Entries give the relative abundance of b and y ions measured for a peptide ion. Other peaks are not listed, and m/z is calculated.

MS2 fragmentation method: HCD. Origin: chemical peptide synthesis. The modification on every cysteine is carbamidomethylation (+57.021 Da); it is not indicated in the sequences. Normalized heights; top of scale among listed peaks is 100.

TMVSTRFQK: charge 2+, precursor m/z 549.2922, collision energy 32
996.530, 3 (y8); 951.472, 8 (b8); 865.489, 100 (y7); 823.413, 5 (b7); 766.421, 77 (y6); 679.389, 11 (y5); 676.345, 3 (b6); 578.341, 7 (y4); 498.768, 15 (y8²⁺); 433.248, 26 (y7²⁺)
422.240, 2 (y3); 383.714, 6 (y6²⁺); 332.164, 7 (b3); 233.095, 68 (b2); 147.113, 23 (y1)

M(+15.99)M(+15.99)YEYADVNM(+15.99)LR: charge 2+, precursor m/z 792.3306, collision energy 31
1436.618, 4 (y11); 1289.583, 59 (y10); 1126.520, 56 (y9); 997.477, 82 (y8); 936.311, 1 (b7); 834.414, 70 (y7); 763.377, 44 (y6); 750.247, 6 (b5); 718.813, 1 (y11²⁺); 648.350, 36 (y5)
587.184, 31 (b4); 549.281, 25 (y4); 458.141, 30 (b3); 435.238, 4 (y3); 295.078, 100 (b2); 288.203, 8 (y2); 175.119, 15 (y1)

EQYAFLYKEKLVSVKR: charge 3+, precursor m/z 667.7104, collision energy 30
1249.763, 8 (y10); 1086.699, 11 (y9); 958.604, 18 (y8); 936.541, 4 (y15²⁺); 872.511, 100 (y14²⁺); 829.562, 12 (y7); 800.424, 4 (b13²⁺); 790.980, 77 (y13²⁺); 755.461, 67 (y12²⁺); 701.467, 28 (y6)
681.927, 45 (y11²⁺); 625.385, 41 (y10²⁺); 588.383, 30 (y5); 543.853, 15 (y9²⁺); 489.314, 30 (y4); 479.806, 3 (y8²⁺); 421.172, 4 (b3); 415.285, 4 (y7²⁺); 402.282, 3 (y3); 351.237, 5 (y6²⁺)
303.214, 4 (y2); 258.108, 26 (b2); 175.119, 35 (y1)

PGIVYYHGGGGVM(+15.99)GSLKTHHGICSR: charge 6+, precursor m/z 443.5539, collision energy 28
1058.505, 10 (b11); 729.346, 15 (y6); 676.846, 21 (y12²⁺); 648.336, 7 (y11²⁺); 604.819, 13 (y10²⁺); 592.287, 60 (y5); 579.291, 16 (b12²⁺); 548.277, 26 (y9²⁺); 535.266, 12 (y4); 529.756, 77 (b11²⁺)
501.246, 50 (b10²⁺); 500.578, 81 (y13³⁺); 484.230, 22 (y8²⁺); 472.735, 3 (b9²⁺); 451.567, 77 (y12³⁺); 444.224, 100 (b8²⁺); 433.706, 9 (y7²⁺); 432.559, 10 (y11³⁺); 422.182, 33 (y3); 415.713, 7 (b7²⁺)
403.549, 5 (y10³⁺); 367.234, 12 (b4); 365.177, 57 (y6²⁺); 323.156, 2 (y8³⁺); 268.166, 29 (b3); 262.151, 10 (y2); 175.119, 6 (y1); 155.081, 29 (b2)

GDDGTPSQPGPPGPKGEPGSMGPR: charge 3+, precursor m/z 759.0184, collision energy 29
1266.626, 2 (y13); 1169.573, 1 (y12); 1112.552, 1 (y11); 994.486, 1 (y21²⁺); 965.976, 3 (y20²⁺); 915.452, 44 (y19²⁺); 887.404, 1 (y9); 866.925, 5 (y18²⁺); 823.409, 2 (y17²⁺); 759.380, 100 (y16²⁺)
710.854, 3 (y15²⁺); 701.340, 4 (y7); 682.343, 8 (y14²⁺); 633.817, 1 (y13²⁺); 446.152, 4 (b5); 345.104, 1 (b4); 329.193, 1 (y3); 288.083, 1 (b3); 173.056, 1 (b2)

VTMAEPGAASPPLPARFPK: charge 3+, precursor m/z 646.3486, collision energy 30
1405.795, 3 (y14); 1180.684, 4 (y11); 1109.647, 10 (y10); 1022.615, 36 (y9); 925.562, 16 (y8); 919.485, 6 (y18²⁺); 868.961, 21 (y17²⁺); 803.441, 20 (y16²⁺); 767.922, 15 (y15²⁺); 715.425, 20 (y6)
703.401, 100 (y14²⁺); 654.875, 6 (y13²⁺); 626.364, 2 (y12²⁺); 590.846, 3 (y11²⁺); 555.327, 7 (y10²⁺); 532.244, 5 (b5); 511.811, 35 (y9²⁺); 403.201, 8 (b4); 332.164, 3 (b3); 244.166, 6 (y2)
201.123, 20 (b2); 147.113, 6 (y1)